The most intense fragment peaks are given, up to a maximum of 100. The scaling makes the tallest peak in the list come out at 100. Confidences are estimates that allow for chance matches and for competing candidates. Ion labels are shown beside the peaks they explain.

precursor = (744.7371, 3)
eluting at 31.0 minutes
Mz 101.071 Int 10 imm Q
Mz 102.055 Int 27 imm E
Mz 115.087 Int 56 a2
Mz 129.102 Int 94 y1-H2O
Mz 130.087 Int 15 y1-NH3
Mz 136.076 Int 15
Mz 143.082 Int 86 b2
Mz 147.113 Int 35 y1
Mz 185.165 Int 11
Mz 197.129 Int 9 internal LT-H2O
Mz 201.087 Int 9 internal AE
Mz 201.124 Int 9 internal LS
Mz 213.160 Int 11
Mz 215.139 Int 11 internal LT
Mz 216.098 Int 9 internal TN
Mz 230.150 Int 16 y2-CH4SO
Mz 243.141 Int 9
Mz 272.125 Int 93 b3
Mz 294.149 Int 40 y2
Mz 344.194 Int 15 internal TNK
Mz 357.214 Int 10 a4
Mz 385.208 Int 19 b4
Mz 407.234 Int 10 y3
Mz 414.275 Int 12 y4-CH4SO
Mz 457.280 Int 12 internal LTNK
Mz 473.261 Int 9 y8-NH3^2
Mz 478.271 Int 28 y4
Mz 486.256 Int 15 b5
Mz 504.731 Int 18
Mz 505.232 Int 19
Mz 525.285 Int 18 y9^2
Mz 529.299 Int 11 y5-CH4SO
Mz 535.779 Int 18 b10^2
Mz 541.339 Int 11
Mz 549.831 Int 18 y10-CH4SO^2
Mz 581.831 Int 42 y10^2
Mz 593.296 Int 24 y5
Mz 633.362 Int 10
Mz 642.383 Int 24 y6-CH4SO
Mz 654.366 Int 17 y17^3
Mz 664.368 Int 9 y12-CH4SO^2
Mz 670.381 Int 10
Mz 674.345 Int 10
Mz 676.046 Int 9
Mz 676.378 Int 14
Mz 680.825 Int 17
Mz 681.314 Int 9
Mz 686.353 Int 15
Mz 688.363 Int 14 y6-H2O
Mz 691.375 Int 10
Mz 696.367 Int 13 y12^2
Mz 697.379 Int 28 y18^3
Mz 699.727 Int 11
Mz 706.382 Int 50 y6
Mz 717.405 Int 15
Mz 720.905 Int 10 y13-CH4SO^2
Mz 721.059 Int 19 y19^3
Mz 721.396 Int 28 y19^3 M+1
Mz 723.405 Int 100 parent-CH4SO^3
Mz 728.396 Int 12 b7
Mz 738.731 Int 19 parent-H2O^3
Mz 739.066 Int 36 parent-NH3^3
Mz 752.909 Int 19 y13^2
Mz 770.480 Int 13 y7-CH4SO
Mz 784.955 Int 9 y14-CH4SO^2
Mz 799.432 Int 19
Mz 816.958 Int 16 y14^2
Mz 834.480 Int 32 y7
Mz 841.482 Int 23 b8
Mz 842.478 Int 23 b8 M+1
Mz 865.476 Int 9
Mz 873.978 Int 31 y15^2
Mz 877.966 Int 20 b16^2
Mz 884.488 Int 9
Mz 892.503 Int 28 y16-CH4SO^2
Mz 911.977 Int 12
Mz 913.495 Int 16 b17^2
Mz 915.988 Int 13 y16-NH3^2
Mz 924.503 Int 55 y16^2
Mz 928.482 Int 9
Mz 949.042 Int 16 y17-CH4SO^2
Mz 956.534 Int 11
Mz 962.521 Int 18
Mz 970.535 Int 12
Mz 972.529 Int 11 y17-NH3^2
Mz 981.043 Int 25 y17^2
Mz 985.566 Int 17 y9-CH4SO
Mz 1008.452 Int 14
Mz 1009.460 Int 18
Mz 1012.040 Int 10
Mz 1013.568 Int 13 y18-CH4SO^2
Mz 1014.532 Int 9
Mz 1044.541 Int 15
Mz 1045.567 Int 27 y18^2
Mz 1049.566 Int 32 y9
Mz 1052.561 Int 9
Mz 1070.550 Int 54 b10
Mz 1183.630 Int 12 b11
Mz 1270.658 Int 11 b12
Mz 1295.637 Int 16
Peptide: AAELTNKINDLSQKLDALM[Oxidation]K (confident)
Mods: oxidation on M19
Intensity explained: 80%
Bonds covered: 18 of 19
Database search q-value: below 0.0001
Taxon: Methanococcus maripaludis
Measured neutral mass: 2231.189 Da
Stretches of unproven order: N9-D10

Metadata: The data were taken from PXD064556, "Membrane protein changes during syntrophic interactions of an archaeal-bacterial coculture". The study's record names Nitratidesulfovibrio vulgaris str. Hildenborough and Methanococcus maripaludis S2. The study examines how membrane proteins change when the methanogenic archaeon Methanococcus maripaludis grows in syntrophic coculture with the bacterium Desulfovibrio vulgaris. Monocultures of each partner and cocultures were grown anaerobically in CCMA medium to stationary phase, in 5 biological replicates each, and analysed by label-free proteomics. Sample details: treatment: monoculture; material: whole cells; medium: CCMA medium, anaerobic, 37 °C; time: stationary phase. For digestion, trypsin was used. Setup: Orbitrap Exploris 480, HCD.